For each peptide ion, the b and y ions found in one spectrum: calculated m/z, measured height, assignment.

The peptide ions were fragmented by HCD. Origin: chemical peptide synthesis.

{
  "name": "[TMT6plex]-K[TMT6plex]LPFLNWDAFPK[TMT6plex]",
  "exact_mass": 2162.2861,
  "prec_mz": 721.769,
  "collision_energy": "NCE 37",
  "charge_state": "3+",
  "ms2": {"237.168": [60, "y(2)++"], "294.218": [60, "b(1)++"], "310.702": [10, "y(3)++"], "350.760": [150, "b(2)++"], "376.276": [130, "y(1)"], "399.286": [40, "b(3)++"], "472.820": [320, "b(4)++"], "473.328": [999, "y(2)"], "529.362": [220, "b(5)++"], "586.384": [400, "b(6)++"], "587.428": [110, "b(1)"], "620.397": [150, "y(3)"], "679.423": [60, "b(7)++"], "691.434": [210, "y(4)"], "700.512": [110, "b(2)"], "736.937": [559, "b(8)++"], "772.456": [180, "b(9)++"], "806.461": [170, "y(5)"], "845.990": [40, "b(10)++"], "944.633": [60, "b(4)"], "992.540": [70, "y(6)"], "1057.717": [40, "b(5)"], "1106.583": [40, "y(7)"], "1171.760": [80, "b(6)"], "1219.667": [20, "y(8)"], "1463.788": [20, "y(10)"], "1472.867": [20, "b(8)"], "1543.904": [20, "b(9)"]}
}

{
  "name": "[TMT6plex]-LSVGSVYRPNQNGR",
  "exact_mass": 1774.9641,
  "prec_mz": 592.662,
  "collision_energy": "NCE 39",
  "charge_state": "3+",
  "ms2": {"175.119": [290, "y(1)"], "232.140": [50, "y(2)"], "343.172": [150, "y(6)++"], "343.254": [220, "b(1)"], "346.183": [60, "y(3)"], "421.223": [30, "y(7)++"], "430.286": [240, "b(2)"], "474.242": [70, "y(4)"], "529.355": [140, "b(3)"], "546.324": [230, "b(8)++"], "586.376": [260, "b(4)"], "588.285": [100, "y(5)"], "624.316": [150, "y(11)++"], "651.872": [110, "b(10)++"], "673.408": [599, "b(5)"], "673.850": [110, "y(12)++"], "685.338": [999, "y(6)"], "715.901": [120, "b(11)++"], "717.366": [390, "y(13)++"], "772.477": [320, "b(6)"], "772.923": [130, "b(12)++"], "801.433": [210, "b(13)++"], "935.540": [80, "b(7)"]}
}

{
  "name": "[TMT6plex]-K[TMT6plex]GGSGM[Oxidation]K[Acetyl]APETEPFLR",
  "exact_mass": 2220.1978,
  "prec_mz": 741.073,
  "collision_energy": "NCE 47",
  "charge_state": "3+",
  "ms2": {"175.119": [989, "y(1)"], "218.139": [110, "y(3)++"], "288.203": [140, "y(2)"], "294.218": [50, "b(1)++"], "322.728": [40, "b(2)++"], "351.239": [70, "b(3)++"], "394.755": [200, "b(4)++"], "423.266": [410, "b(5)++"], "435.271": [50, "y(3)"], "496.784": [60, "b(6)++"], "532.324": [999, "y(4)"], "581.836": [60, "b(7)++"], "587.428": [170, "b(1)"], "617.355": [40, "b(8)++"], "644.450": [30, "b(2)"], "661.367": [60, "y(5)"], "701.471": [30, "b(3)"], "762.414": [180, "y(6)"], "788.503": [90, "b(4)"], "845.525": [120, "b(5)"], "891.457": [80, "y(7)"], "988.510": [220, "y(8)"], "1059.547": [50, "y(9)"], "1229.652": [30, "y(10)"]}
}